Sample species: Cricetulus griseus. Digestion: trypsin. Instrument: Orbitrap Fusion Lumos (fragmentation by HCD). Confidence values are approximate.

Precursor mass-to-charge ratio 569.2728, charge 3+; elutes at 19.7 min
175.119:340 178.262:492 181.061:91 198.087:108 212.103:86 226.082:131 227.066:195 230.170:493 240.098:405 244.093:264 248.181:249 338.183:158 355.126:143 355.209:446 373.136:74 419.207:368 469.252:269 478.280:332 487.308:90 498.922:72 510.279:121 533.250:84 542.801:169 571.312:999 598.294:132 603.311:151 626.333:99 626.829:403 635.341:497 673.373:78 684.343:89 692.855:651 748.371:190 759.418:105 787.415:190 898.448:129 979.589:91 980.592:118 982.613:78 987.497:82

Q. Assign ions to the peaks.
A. 175.119 is y1+ +R, 419.207 is y3+ +PM(ox), 533.250 is y4+ +N, 510.279 is y6++ +K(tmt)E, 603.311 is y8++ +GE, 373.136 is b3+ +(ac)-SQD, 355.209 is y3-CH4SO+, 469.252 is y4-CH4SO+, 598.294 is y5-CH4SO+, 478.280 is y6-CH4SO++, 571.312 is y8-CH4SO++, 240.098 is b2-H2O+, 355.126 is b3-H2O+, 230.170 is intact tag

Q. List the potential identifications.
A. {"(ac)-SQDQGEK(tmt)ENPM(ox)R": 0.99}